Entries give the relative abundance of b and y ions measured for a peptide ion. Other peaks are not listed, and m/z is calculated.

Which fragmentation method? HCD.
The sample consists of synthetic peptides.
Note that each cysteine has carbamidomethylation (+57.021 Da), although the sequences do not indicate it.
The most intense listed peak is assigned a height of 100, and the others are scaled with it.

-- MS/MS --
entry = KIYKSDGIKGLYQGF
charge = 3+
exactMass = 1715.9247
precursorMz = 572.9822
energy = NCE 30
m/z (Th)	abundance	Annotation
166.086	100	y1
223.108	72	y2
242.186	6	b2
351.166	5	y3
368.205	3	b6++
405.250	8	b3
517.306	4	b9++
533.345	4	b4
545.816	6	b10++
602.358	13	b11++
620.377	2	b5
683.890	21	b12++
735.404	5	b6
738.380	2	y13++
747.919	18	b13++
776.430	15	b14++
792.425	3	b7
812.430	2	y7
905.509	9	b8
1033.604	2	b9
1090.625	2	b10
1203.710	2	b11

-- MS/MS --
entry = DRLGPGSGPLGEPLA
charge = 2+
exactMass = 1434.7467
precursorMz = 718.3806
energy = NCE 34
m/z (Th)	abundance	Annotation
203.139	18	y2
272.135	6	b2
300.192	100	y3
370.688	2	b8++
385.219	4	b3
419.214	6	b9++
429.234	1	y4
442.241	7	b4
475.756	2	b10++
504.267	5	b11++
568.788	5	b12++
596.315	3	b6
617.315	4	b13++
683.347	5	b7
740.369	10	b8
950.505	13	b10
994.520	1	y11
1007.527	8	b11
1136.569	54	b12

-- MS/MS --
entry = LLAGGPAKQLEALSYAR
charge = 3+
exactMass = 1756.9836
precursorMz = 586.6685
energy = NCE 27
m/z (Th)	abundance	Annotation
175.119	1	y1
227.175	23	b2
246.156	1	y2
298.213	3	b3
409.219	4	y3
418.753	3	b9++
475.295	1	b10++
496.251	17	y4
539.816	3	b11++
575.335	3	b12++
589.830	1	y10++
609.336	9	y5
673.875	8	y12++
680.373	15	y6
702.386	7	y13++
708.440	2	b8
730.896	23	y14++
756.925	1	b15++
766.415	100	y15++
809.415	9	y7
822.957	8	y16++
836.499	5	b9
922.499	3	y8
949.583	1	b10
1050.558	3	y9
1149.663	2	b12

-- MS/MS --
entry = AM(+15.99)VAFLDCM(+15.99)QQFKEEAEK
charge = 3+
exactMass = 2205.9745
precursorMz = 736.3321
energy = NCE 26
m/z (Th)	abundance	Annotation
147.113	7	y1
219.080	73	b2
276.155	5	y2
318.148	43	b3
347.193	8	y3
389.185	16	b4
476.235	5	y4
536.254	5	b5
605.278	5	y5
642.300	2	y10++
649.338	2	b6
722.316	18	y11++
733.373	5	y6
779.829	31	y12++
836.371	42	y13++
880.441	6	y7
909.906	78	y14++
945.424	100	y15++
994.958	97	y16++
1008.500	3	y8
1136.558	2	y9
1283.594	2	y10
1443.624	2	y11
1558.651	3	y12

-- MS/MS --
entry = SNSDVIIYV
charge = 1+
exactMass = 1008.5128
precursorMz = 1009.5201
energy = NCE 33
m/z (Th)	abundance	Annotation
202.082	49	b2
281.150	24	y2
289.114	14	b3
404.141	100	b4
503.210	88	b5
616.294	34	b6
729.378	5	b7

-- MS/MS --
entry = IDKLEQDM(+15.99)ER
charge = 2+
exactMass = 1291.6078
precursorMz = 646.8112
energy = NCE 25
m/z (Th)	abundance	Annotation
175.119	6	y1
229.118	5	b2
304.162	3	y2
357.213	21	b3
451.197	16	y3
470.297	30	b4
532.756	100	y8++
566.224	13	y4
590.269	56	y9++
599.340	17	b5
694.282	31	y5
727.398	5	b6
823.325	61	y6
842.425	10	b7
936.409	46	y7
1064.504	5	y8
1118.503	3	b9
1179.531	3	y9

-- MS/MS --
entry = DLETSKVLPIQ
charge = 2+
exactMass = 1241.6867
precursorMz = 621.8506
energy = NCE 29
m/z (Th)	abundance	Annotation
147.076	70	y1
229.118	61	b2
260.160	9	y2
357.213	91	y3
358.161	25	b3
443.748	7	b8++
459.209	12	b4
470.297	11	y4
492.274	37	b9++
546.241	5	b5
674.336	7	b6
697.461	5	y6
773.404	37	b7
784.493	14	y7
885.540	29	y8
886.488	100	b8
983.541	11	b9
1014.583	20	y9
1096.625	43	b10

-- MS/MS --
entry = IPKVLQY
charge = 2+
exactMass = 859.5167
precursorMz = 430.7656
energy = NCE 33
m/z (Th)	abundance	Annotation
182.081	68	y1
211.144	7	b2
276.199	1	b5++
310.140	14	y2
339.239	9	b3
374.224	39	y6++
423.224	9	y3
438.307	53	b4
551.392	9	b5
650.387	22	y5
679.450	10	b6
747.440	100	y6

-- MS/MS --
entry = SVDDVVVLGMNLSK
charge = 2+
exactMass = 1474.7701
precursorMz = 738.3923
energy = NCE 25
m/z (Th)	abundance	Annotation
147.113	13	y1
187.108	23	b2
234.145	12	y2
302.135	13	b3
347.229	5	y3
417.162	35	b4
461.272	10	y4
516.230	36	b5
592.312	12	y5
615.298	24	b6
649.334	100	y6
714.367	14	b7
762.418	64	y7
827.451	6	b8
861.486	85	y8
884.472	4	b9
960.555	90	y9
1015.513	2	b10
1059.623	10	y10
1174.650	7	y11
1242.640	4	b12
1289.677	29	y12